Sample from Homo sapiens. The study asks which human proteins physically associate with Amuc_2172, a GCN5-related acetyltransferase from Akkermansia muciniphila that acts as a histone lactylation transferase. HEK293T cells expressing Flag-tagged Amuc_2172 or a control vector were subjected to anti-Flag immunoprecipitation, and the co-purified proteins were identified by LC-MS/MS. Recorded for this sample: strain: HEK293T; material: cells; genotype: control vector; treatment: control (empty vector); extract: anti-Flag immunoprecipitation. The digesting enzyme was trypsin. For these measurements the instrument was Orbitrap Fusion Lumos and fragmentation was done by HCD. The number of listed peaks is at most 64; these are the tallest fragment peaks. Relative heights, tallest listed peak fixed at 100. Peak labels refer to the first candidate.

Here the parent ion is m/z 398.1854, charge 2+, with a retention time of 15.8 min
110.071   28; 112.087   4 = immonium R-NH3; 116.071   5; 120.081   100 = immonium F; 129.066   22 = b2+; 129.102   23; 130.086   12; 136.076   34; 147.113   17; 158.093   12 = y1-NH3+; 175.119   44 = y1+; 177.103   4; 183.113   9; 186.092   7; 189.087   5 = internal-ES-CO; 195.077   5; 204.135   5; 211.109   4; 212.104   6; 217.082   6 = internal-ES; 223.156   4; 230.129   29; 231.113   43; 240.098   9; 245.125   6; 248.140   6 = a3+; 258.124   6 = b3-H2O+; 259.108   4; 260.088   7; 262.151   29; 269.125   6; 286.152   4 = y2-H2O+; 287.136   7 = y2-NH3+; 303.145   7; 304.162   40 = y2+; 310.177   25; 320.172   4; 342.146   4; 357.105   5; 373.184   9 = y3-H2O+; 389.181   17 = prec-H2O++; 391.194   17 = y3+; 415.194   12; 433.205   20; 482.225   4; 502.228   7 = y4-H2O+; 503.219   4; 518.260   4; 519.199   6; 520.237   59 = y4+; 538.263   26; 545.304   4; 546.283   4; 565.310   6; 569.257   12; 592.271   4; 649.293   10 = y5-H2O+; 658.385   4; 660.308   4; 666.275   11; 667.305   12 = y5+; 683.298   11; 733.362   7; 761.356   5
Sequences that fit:
1. AGFESER (confident)
Formula: C33H50N10O13; Precursor error: +0.5 ppm; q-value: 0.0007; From protein: High affinity 3',5'-cyclic-AMP phosphodiesterase 7A (PDE7A, Q13946); Species: Homo sapiens; Precursor neutral mass: 794.356 Da; Order not fixed by the main ion series: A1-G2